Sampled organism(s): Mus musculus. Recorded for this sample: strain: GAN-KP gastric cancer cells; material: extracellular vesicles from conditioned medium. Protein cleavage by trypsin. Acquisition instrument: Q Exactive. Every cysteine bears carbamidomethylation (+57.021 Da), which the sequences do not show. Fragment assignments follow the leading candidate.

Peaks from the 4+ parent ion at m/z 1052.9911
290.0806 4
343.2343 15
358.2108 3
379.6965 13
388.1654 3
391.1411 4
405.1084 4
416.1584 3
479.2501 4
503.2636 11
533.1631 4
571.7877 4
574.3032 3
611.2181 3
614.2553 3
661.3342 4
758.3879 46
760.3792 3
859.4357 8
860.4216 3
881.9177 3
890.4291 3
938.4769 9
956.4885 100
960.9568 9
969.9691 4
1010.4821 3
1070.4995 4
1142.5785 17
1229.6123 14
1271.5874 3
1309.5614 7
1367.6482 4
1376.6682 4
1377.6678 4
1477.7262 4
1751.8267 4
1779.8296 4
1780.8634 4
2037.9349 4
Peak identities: internal-CE 290.08 | y3 343.23 | internal-PLF 358.21 | y7(2+) 379.70 | b3-H2O 391.14 | internal-DCE 405.11 | internal-PSAC 416.16 | y4 503.26 | internal-QDCE 533.16 | y10(2+) 571.79 | y5 574.30 | b5 611.22 | y6 661.33 | y7 758.39 | y8 859.44 | b15-NH3(2+) 881.92 | b15(2+) 890.43 | y9-H2O 938.48 | y9 956.49 | b17-NH3(2+) 960.96 | b18-NH3(2+) 1010.48 | y10 1142.58 | b11 1309.56 | y12 1376.67 | y12 M+1 1377.67 | y13 1477.73 | y15-H2O 1751.83
Sequences that fit: {"FTCSDNQVNSRPLFISAVQDCEYTFSWPTPSACPVK": "90%"}
Modifications: only the fixed ones
Calculated mass: 4207.9078 Da
Precursor error: +6.5 ppm
Explained intensity: 84%
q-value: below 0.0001
Neutral mass: 4207.935 Da